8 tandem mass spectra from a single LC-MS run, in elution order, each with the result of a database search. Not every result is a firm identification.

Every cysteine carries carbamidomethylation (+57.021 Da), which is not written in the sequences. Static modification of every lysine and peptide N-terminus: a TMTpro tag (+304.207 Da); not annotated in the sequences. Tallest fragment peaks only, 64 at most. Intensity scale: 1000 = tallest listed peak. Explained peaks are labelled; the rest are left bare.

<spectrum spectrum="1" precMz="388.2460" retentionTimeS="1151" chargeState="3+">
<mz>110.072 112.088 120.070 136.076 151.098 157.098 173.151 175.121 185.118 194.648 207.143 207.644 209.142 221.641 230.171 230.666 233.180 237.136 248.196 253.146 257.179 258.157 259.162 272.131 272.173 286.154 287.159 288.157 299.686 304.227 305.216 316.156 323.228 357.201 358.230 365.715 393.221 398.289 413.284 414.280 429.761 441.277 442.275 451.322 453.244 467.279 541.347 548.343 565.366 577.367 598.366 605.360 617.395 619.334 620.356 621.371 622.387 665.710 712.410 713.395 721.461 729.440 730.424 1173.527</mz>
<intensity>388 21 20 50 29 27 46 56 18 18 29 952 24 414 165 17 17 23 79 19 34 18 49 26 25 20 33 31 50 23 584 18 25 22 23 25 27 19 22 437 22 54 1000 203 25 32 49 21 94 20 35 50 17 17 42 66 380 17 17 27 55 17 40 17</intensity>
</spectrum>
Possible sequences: unknown

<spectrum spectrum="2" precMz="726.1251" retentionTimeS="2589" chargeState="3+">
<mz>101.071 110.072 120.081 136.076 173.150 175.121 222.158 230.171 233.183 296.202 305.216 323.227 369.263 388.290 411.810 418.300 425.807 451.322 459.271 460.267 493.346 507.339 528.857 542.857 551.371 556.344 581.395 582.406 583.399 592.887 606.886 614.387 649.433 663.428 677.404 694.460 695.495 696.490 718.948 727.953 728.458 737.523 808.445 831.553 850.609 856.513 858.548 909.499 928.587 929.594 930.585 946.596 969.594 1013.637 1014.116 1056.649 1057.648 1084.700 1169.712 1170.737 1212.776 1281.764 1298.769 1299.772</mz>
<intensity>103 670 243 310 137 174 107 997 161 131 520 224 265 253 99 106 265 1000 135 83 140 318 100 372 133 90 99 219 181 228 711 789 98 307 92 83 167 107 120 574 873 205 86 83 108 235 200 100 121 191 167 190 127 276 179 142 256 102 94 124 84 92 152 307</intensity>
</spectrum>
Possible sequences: unidentified

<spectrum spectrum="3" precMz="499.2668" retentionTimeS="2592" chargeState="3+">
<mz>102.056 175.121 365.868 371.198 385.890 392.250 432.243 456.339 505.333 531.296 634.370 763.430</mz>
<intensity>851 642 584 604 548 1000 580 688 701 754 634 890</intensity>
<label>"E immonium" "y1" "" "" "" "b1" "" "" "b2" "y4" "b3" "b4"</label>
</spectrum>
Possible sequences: {"SIEEAMNEIR": "fairly high"}
Elemental formula: C56[13C]7H107N15[15N]2O22S

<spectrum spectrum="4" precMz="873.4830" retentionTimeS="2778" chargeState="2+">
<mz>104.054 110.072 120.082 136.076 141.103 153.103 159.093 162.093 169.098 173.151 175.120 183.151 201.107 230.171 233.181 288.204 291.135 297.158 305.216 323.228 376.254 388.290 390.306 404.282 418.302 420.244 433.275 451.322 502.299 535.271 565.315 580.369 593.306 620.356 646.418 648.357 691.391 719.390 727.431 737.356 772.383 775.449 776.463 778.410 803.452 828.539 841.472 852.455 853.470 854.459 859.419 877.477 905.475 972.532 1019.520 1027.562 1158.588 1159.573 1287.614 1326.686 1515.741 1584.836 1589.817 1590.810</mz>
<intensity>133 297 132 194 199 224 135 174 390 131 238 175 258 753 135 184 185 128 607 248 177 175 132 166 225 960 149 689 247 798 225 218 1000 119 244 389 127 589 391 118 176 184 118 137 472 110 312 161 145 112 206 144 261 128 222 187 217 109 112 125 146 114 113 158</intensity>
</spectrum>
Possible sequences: no reliable match

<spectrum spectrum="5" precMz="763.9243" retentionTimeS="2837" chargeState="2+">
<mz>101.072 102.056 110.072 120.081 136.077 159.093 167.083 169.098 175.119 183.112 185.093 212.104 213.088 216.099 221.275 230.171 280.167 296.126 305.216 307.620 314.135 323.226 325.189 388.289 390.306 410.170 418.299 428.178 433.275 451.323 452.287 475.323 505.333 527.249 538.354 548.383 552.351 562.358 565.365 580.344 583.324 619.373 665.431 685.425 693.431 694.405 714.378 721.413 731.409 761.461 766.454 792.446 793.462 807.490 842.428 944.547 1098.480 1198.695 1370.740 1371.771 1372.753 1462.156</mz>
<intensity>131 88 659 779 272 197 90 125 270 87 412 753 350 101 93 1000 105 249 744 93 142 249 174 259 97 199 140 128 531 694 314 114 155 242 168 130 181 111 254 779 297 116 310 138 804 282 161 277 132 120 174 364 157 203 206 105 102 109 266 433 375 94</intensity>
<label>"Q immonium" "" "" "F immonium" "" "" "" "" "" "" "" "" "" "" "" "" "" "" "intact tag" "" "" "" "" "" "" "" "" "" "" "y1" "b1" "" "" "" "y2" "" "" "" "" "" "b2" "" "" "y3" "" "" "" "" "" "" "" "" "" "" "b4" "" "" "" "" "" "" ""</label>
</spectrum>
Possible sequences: {"FMMQFSK": "fairly high"}
Elemental formula: C58[13C]14H113N11[15N]4O16S2

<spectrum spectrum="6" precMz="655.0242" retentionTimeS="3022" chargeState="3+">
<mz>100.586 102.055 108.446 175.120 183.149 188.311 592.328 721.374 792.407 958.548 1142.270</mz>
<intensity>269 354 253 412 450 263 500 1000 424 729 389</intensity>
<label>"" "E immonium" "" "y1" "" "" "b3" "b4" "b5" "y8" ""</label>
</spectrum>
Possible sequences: {"SAEEAAAAPLVETMLR": "fairly high"}
Elemental formula: C78[13C]7H144N20[15N]2O28S

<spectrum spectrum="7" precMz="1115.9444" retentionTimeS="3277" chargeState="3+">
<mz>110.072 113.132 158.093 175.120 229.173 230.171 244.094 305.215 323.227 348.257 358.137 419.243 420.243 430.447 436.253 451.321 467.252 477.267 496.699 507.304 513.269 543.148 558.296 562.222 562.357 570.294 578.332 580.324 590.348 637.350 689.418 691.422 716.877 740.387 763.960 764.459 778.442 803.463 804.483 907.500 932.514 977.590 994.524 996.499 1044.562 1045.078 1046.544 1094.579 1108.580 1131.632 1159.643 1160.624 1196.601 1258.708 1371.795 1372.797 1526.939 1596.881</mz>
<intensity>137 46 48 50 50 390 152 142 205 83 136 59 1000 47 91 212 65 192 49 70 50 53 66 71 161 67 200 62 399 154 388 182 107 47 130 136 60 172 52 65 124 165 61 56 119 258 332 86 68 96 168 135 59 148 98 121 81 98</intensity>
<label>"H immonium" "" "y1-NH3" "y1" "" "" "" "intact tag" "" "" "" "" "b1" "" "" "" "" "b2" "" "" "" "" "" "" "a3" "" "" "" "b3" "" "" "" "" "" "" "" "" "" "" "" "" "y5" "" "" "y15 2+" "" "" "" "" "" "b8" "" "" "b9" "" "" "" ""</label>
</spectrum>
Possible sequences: {"DGILNTQIVSSQPHFPGCLPSWKR": "medium"}

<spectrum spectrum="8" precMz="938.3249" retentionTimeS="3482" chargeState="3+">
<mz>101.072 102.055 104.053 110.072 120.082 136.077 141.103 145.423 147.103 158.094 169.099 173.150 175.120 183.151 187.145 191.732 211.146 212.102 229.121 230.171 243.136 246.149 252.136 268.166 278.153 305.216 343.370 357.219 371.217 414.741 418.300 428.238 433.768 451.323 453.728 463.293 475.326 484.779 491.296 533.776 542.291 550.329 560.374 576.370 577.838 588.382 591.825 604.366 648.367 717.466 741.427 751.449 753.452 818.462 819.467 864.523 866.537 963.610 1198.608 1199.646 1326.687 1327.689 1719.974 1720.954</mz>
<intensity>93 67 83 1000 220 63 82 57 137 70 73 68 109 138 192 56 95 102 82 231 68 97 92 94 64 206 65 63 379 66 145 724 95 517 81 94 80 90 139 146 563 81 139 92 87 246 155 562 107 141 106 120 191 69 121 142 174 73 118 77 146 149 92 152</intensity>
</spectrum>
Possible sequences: no reliable match

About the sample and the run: The sample originates from Mus musculus. Recorded for this sample: material: medial prefrontal cortex. Protein cleavage by trypsin. Source instrument: Orbitrap Fusion Lumos.